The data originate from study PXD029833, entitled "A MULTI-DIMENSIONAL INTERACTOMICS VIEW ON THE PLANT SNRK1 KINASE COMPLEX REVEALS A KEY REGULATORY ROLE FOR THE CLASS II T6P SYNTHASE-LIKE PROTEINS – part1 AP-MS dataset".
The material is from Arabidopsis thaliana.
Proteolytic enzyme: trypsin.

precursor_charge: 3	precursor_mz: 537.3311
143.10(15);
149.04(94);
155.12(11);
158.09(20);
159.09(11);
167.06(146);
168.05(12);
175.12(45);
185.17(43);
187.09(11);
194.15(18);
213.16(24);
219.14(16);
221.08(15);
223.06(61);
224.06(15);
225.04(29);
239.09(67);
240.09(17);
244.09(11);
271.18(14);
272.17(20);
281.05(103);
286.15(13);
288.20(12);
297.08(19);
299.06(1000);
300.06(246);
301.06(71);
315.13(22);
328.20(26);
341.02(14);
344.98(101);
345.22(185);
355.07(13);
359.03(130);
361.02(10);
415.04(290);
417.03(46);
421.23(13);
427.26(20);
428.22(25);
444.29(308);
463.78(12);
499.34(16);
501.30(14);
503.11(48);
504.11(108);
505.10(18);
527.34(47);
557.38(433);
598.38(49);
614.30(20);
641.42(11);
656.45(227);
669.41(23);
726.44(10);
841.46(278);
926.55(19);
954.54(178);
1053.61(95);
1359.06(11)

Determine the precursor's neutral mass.
Mass (neutral) 1608.971 Da, computed as (m/z − 1.00728) × 3.

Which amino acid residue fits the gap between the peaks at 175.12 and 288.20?
Gap: 113.08 | Match: leucine or isoleucine (L/I) | Residue mass: 113.08

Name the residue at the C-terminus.
Arginine (R).

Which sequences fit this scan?
KVWIAAGDIVLVGLR
Confidence: very strong

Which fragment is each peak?
m/z 158.09: y(1)-NH3
m/z 159.09: W immonium
m/z 175.12: y(1)
m/z 244.09: int. AGD
m/z 271.18: y(2)-NH3
m/z 288.20: y(2)
m/z 315.13: int. AAGD
m/z 328.20: y(3)-NH3
m/z 345.22: y(3)
m/z 421.23: b(8) 2+
m/z 427.26: y(4)-NH3
m/z 444.29: y(4)
m/z 499.34: a(4)
m/z 527.34: b(4)
m/z 557.38: y(5)
m/z 598.38: b(5)
m/z 641.42: a(6)
m/z 656.45: y(6)
m/z 669.41: b(6)
m/z 841.46: b(8)
m/z 926.55: a(9)
m/z 954.54: b(9)
m/z 1053.61: b(10)